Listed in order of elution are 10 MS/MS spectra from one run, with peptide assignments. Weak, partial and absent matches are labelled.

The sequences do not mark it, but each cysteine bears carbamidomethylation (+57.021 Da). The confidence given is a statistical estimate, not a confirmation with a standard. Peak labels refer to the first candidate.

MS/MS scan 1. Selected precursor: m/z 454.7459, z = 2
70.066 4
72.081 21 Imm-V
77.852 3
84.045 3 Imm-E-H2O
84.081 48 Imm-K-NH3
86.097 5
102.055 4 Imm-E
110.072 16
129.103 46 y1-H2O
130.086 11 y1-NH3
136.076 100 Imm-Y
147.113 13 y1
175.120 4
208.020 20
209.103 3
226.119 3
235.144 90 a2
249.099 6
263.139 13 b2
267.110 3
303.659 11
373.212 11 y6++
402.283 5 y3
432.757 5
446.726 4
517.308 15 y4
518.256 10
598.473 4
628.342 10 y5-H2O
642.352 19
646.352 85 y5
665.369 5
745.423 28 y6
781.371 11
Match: YVEDRVK
Estimated confidence: 99%
Not ruled out: none found
Mods: none; Formula: C40H65N11O13; Theoretical neutral mass: 907.4763 Da; Precursor mass error: +1.0 ppm; Residues whose order the peaks leave open: R5-V6

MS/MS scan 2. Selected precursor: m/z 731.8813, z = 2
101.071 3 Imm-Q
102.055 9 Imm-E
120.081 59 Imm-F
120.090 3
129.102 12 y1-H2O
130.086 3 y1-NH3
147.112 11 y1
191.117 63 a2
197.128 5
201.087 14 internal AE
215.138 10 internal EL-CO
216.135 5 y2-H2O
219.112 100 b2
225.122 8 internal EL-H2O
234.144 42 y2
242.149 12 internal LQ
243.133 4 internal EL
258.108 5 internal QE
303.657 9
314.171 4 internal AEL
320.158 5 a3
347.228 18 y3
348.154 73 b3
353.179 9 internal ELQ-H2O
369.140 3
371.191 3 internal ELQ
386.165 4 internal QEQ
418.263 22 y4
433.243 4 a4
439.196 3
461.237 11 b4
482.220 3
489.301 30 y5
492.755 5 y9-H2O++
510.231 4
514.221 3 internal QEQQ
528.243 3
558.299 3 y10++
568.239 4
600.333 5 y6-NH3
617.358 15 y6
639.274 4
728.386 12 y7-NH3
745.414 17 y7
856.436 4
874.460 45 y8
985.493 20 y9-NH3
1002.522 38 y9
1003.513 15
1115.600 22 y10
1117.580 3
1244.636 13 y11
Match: FAELQEQQAALSK
Estimated confidence: 99%
Not ruled out: none found
Mods: none; Formula: C64H103N17O22; Theoretical neutral mass: 1461.7464 Da; Precursor mass error: +1.2 ppm; Residues whose order the peaks leave open: F1-A2

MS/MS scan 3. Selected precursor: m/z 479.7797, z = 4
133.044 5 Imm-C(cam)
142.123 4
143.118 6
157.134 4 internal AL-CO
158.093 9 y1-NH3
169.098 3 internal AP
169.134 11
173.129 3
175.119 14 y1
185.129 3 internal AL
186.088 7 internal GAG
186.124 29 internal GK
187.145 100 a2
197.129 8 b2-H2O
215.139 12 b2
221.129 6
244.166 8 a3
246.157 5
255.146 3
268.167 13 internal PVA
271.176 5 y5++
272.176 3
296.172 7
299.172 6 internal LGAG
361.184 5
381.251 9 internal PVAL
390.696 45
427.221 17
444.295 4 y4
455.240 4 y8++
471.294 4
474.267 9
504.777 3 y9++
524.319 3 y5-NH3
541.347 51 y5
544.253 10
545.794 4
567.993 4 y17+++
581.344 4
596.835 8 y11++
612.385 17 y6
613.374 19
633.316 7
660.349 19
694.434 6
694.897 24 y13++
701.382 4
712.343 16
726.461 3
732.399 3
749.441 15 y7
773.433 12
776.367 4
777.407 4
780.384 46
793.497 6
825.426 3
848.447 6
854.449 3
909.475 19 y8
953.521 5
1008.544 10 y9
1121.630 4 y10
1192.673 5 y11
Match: TLGAGKPVALVCHAPGVLR
Estimated confidence: 99%
Not ruled out: none found
Mods: only the fixed ones; Formula: C85H146N26O22S; Theoretical neutral mass: 1915.0826 Da; Precursor mass error: +3.7 ppm; Residues whose order the peaks leave open: T1-L2, G3-K6, P7-V8, G16-L18

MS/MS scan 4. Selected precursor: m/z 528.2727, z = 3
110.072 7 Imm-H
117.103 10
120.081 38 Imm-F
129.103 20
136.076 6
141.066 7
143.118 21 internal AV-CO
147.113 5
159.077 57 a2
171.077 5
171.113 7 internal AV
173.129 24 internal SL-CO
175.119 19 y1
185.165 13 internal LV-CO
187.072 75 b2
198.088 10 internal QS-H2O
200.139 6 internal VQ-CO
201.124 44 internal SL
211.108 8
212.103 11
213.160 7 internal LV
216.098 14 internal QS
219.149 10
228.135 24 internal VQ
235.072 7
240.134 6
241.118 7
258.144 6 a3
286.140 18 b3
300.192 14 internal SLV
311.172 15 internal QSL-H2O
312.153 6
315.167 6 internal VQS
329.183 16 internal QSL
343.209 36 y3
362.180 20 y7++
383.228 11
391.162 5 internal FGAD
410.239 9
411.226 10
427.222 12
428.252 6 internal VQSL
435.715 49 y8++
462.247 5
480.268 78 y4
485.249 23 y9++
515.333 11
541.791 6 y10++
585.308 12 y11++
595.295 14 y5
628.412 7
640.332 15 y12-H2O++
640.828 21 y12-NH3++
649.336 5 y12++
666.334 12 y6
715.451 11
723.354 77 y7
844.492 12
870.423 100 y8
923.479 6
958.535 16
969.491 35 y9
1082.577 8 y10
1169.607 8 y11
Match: DAVQSLVFGADHPAR
Estimated confidence: 99%
Not ruled out: none found
Mods: none; Formula: C69H107N21O22; Theoretical neutral mass: 1581.7900 Da; Precursor mass error: +4.0 ppm; Residues whose order the peaks leave open: D1-A2, P13-A14

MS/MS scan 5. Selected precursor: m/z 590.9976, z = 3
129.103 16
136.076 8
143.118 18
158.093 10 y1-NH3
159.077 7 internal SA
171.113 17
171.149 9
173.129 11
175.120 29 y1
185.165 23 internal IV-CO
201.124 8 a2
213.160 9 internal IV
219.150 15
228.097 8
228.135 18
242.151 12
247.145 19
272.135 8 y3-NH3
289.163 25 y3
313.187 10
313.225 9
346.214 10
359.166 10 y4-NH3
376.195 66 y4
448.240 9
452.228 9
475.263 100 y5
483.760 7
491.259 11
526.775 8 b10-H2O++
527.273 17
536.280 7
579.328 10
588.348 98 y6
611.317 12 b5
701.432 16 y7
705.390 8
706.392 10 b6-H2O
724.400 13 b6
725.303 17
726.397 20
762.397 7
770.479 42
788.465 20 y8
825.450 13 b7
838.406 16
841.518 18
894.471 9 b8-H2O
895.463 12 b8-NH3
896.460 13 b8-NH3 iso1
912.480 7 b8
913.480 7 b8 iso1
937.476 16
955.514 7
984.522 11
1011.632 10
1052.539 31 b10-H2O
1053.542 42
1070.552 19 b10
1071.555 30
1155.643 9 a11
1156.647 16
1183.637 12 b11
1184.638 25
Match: LDRPELTSASIIVSGGR
Estimated confidence: 99%
Not ruled out: none found
Mods: none; Formula: C75H131N23O26; Theoretical neutral mass: 1769.9636 Da; Precursor mass error: +4.2 ppm; Residues whose order the peaks leave open: L1-E5

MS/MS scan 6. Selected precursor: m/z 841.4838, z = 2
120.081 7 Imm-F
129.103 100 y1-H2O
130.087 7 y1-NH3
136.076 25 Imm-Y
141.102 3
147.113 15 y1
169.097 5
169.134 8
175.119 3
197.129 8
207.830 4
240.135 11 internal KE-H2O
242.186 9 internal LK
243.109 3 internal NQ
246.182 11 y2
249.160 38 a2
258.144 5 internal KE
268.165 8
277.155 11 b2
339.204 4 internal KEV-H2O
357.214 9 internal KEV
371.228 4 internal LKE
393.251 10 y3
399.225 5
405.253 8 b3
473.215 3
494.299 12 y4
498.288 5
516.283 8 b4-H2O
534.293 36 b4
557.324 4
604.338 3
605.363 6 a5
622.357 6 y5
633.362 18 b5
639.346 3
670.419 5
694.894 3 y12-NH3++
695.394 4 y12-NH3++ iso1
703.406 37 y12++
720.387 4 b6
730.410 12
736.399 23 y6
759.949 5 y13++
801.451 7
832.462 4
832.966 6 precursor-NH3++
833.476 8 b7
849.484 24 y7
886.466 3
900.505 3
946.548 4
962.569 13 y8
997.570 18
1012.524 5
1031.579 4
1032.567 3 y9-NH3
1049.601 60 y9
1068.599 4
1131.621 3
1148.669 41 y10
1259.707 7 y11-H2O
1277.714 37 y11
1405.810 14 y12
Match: YLKEVSLLNQTFVK
Estimated confidence: 99%
Not ruled out: none found
Mods: none; Formula: C79H128N18O22; Theoretical neutral mass: 1680.9451 Da; Precursor mass error: +4.7 ppm; Residues whose order the peaks leave open: none

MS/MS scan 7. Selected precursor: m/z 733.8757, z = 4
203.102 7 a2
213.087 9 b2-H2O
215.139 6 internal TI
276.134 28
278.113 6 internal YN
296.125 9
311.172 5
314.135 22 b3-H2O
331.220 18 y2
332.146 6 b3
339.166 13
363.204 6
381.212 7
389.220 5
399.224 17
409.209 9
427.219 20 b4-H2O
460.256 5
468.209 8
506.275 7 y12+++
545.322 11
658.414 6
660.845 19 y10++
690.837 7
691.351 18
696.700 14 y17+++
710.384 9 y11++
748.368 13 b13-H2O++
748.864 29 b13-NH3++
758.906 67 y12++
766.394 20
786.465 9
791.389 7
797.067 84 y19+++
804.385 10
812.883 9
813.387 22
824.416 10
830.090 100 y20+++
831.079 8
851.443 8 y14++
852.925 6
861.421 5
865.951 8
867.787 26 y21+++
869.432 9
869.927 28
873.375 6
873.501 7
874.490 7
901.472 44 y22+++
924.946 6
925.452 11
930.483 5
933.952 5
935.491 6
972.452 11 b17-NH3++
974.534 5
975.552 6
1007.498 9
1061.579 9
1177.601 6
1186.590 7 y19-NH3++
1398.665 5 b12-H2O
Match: ETTIVWDRETGQPVYNAIVWQDRR
Estimated confidence: 90%
Not ruled out: none found
Mods: none; Formula: C130H198N38O40; Theoretical neutral mass: 2931.4628 Da; Precursor mass error: +3.7 ppm; Residues whose order the peaks leave open: E1-T2, W6-D7, R8-T10, G11-Q12, Y15-D22

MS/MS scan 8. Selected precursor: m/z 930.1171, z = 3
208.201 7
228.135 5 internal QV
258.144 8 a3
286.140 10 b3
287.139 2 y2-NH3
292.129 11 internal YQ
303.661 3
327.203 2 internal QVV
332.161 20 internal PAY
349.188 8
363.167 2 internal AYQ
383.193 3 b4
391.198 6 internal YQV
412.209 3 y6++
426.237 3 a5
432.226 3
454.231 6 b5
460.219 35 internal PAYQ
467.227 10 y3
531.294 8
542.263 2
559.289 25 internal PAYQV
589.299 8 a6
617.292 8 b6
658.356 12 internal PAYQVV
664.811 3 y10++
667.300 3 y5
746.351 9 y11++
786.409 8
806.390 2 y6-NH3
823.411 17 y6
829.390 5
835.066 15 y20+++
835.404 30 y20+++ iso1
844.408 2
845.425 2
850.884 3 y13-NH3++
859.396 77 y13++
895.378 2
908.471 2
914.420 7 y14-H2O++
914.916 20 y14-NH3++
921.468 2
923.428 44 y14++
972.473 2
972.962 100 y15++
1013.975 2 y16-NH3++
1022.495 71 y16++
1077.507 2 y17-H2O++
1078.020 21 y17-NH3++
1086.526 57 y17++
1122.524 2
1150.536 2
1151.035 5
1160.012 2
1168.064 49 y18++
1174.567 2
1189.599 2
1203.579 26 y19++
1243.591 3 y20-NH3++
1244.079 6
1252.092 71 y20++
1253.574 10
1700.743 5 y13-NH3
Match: DGLPAYQVVQPEYNLYDRAEYER
Estimated confidence: 99%
Not ruled out: none found
Mods: none; Formula: C125H182N32O41; Theoretical neutral mass: 2787.3140 Da; Precursor mass error: +5.5 ppm; Residues whose order the peaks leave open: D1-L3, P11-E12, N14-D17, A19-E20, Y21-R23

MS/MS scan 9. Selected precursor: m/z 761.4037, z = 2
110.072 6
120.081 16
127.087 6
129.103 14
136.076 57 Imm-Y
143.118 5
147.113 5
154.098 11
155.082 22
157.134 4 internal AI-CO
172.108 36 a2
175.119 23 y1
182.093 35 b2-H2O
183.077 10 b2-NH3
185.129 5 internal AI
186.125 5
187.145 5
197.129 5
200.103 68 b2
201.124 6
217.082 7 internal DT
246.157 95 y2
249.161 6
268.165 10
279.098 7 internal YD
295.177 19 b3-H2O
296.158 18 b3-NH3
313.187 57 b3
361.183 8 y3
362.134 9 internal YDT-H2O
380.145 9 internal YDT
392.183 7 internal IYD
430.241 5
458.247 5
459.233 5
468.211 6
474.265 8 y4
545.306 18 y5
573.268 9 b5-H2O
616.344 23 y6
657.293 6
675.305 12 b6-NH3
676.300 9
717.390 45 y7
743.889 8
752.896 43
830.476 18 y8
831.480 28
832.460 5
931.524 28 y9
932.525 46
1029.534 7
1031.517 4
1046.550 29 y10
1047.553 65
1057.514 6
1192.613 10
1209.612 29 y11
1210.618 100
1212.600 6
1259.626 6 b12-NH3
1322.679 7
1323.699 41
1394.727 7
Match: QAIYDTLTAALDAR
Estimated confidence: 99%
Not ruled out: none found
Mods: none; Formula: C66H108N18O23; Theoretical neutral mass: 1520.7835 Da; Precursor mass error: +6.2 ppm; Residues whose order the peaks leave open: Q1-A2

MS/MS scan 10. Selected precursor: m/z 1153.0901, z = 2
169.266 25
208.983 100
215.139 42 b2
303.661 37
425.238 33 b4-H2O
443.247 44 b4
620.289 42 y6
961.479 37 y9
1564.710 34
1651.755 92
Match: TLIDLVSESGISELEVTEGEGK
Estimated confidence: 60%
Not ruled out: none found

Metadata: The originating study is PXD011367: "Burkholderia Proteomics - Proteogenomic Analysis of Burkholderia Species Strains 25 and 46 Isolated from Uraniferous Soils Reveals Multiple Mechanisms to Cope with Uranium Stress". Sample origin: Burkholderia sp. H5.7(2011). Recorded for this sample: strain: SRS-46; genome: SAMN08567954; material: cells; treatment: untreated (no uranium); dose: 0 µM uranium; time: 1 day; medium: 4 M medium with 0.04% yeast extract. The enzyme used for digestion was trypsin. The mass spectrometer used for acquisition was Q Exactive.